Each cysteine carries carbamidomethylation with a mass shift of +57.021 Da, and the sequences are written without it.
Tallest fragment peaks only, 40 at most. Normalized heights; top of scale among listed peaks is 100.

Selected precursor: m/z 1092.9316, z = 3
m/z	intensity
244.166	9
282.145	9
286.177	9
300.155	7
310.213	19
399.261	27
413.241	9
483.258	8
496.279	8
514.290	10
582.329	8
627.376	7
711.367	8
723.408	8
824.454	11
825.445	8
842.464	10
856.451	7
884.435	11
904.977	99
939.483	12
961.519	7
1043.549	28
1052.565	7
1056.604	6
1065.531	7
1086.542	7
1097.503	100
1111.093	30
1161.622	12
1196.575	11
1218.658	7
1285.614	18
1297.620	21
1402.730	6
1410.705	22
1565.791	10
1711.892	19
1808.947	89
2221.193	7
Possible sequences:
1. ITIAIN[Deamidated]NTLTPTTLPPGTIQYLTDTSKYPK: 80%
2. other: 20%
Precursor neutral mass: 3275.773 Da
What each peak is:
mz,ion
244.166,y2 +PK
723.408,y6
939.483,y8 +TD
1052.565,y9 +L
1711.892,y15
856.451,y15++
1808.947,y16 +P
904.977,y16++
961.519,y17++ +L
2221.193,y20 +PTT
1111.093,y20++
1161.622,y21++ +T
399.261,b4
627.376,b6 +IN[Deamidated]
842.464,b8 +NT
1056.604,b10 +LT
310.213,b3-H2O
824.454,b8-H2O
825.445,b8-NH3
286.177,int. TIA
300.155,int. AIN[Deamidated]
413.241,int. IAIN[Deamidated]

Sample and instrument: Species: Homo sapiens. Experimental condition: material: lung tissue; clinical group: lung adenocarcinoma tumor; method: nanoLC-MS/MS, Q Exactive Plus, data-dependent, label-free. Digest: trypsin. Frag. method: HCD.